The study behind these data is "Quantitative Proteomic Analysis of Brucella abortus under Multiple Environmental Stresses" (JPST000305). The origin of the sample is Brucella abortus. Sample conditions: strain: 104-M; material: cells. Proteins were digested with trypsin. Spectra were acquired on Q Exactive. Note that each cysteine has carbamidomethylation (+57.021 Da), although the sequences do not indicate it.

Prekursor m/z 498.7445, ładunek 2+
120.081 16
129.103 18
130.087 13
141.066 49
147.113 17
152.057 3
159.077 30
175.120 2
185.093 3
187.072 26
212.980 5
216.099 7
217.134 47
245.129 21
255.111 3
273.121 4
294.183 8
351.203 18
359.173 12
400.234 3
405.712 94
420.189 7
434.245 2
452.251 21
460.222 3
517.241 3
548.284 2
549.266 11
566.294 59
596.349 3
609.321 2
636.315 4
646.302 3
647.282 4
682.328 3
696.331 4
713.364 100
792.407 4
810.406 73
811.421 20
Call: ADPFNTGFK
Estimated probability: 0.99
Next best: none
Mods: none
Theoretical neutral mass: 995.4712 Da
Precursor mass error: +3.2 ppm
Explained intensity: 76%
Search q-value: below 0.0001
Protein match: Glutamine synthetase (glnA, Q57DC5)
Species: Brucella abortus
Precursor neutral mass: 995.474 Da
Residues whose order the peaks leave open: A1-D2
Peak annotations: 713.36 y6; 405.71 y7++; 566.29 y5; 217.13 int(PF-CO); 159.08 a2; 187.07 b2; 452.25 y4; 245.13 int(PF); 129.10 y1-H2O; 351.20 y3; 147.11 y1; 120.08 imm. F; 130.09 y1-NH3; 359.17 int(PFN); 549.27 y5-NH3; 294.18 y2; 420.19 int(FNTG); 216.10 int(NT); 696.33 y6-NH3; 273.12 int(NTG); 792.41 y7-H2O; 255.11 int(NTG-H2O); 460.22 int(PFNT); 517.24 int(PFNTG); 548.28 y5-H2O; 434.25 y4-H2O